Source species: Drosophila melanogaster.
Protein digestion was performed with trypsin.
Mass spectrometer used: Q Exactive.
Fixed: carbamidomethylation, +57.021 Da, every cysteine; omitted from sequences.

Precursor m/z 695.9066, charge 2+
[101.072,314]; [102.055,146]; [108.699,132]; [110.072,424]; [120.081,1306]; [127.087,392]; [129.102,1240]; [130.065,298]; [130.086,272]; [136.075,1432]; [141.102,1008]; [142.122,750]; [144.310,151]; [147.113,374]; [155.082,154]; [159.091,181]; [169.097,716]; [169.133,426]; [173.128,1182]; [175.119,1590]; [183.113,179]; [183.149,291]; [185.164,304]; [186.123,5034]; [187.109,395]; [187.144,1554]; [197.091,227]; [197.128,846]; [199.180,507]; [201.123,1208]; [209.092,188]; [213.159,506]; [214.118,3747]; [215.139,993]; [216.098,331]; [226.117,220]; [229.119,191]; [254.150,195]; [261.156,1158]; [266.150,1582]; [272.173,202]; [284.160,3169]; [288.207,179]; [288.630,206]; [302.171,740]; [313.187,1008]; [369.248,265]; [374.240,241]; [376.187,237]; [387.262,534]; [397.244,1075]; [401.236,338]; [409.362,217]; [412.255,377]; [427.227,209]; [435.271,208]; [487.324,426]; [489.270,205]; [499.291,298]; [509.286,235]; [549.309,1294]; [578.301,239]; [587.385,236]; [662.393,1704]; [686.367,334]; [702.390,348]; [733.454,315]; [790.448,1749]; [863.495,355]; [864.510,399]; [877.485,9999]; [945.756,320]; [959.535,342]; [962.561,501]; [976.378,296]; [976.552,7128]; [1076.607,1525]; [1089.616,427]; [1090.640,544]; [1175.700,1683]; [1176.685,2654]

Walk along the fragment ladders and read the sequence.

The precursor ion at m/z 695.9066 carries charge 2+, so its neutral mass is 1389.799 Da.

y series | from C-terminus | start H2O + H+ (19.018):
y1 175.119: +156.101 = R
y2 288.207: +113.088 = L/I
y3 435.271: +147.064 = F
y4 549.309: +114.038 = N
y5 662.393: +113.084 = L/I
y6 790.448: +128.055 = Q
y7 877.485: +87.037 = S
y8 976.552: +99.067 = V
y10 1176.685: +200.133 = perhaps L/I + S, or T + V (order unknown)
Delta (MH+ - last y): 214.12 = perhaps L/I + T (order unknown)

Starting from a proton (1.007), the b series reads from the N-terminus:
b2 215.139: +214.132 = perhaps L/I + T (order unknown)
b3 302.171: +87.032 = S

Joining the ladders at b 302.171 and y 976.552: 113.09 = L/I

Putting the steps together: [214.132 Da]SLVSQLNFLR. This is not a full sequence. Mass does not tell L from I, so L stands for either.

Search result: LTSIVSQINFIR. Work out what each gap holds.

214.132 = LT (calculated 214.132)
Whole peptide: calculated 1389.798 Da, measured 1389.799.

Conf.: 0.99
Annotated peaks: 101.07 (imm. Q) | 120.08 (imm. F) | 169.10 (internal VS-H2O) | 173.13 (internal SI-CO) | 175.12 (y1) | 183.11 (internal SI-H2O) | 185.16 (internal IV-CO) | 187.11 (internal VS) | 187.14 (a2) | 197.13 (b2-H2O) | 201.12 (internal SI) | 213.16 (internal IV) | 215.14 (b2) | 216.10 (internal SQ) | 284.16 (b3-H2O) | 288.21 (y2) | 302.17 (b3) | 397.24 (b4-H2O) | 401.24 (internal TSIV) | 435.27 (y3) | 549.31 (y4) | 662.39 (y5) | 790.45 (y6) | 877.49 (y7) | 959.54 (y8-NH3) | 976.55 (y8) | 1176.69 (y10)
Probably mixed in: NVVNVEFVLINK, charge 2, m/z 694.40; its peaks: 147.11 (y1) | 214.12 (b2) | 261.16 (y2) | 313.19 (b3) | 374.24 (y3) | 427.23 (b4) | 487.32 (y4)